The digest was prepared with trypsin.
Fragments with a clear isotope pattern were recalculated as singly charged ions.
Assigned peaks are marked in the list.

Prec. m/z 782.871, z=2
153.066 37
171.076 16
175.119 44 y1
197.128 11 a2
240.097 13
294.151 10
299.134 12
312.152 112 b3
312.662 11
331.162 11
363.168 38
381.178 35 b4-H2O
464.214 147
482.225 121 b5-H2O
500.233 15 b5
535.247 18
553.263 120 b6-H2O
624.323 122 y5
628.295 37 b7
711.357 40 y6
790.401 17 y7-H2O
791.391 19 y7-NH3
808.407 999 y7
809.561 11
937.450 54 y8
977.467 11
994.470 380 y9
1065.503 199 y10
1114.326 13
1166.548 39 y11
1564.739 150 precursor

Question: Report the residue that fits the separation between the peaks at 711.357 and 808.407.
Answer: The separation is 97.050, consistent with proline (P) at residue mass 97.053.

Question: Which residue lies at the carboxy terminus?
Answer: Arginine (R)

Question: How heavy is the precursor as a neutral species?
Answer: Taking the proton mass 1.00728 off the m/z and then multiplying by 2 gives 1563.727 Da.

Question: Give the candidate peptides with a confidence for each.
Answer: [-17.0265]-QLSSTAGEPSPSQHR
ID confidence: firm

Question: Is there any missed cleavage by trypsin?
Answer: It has none.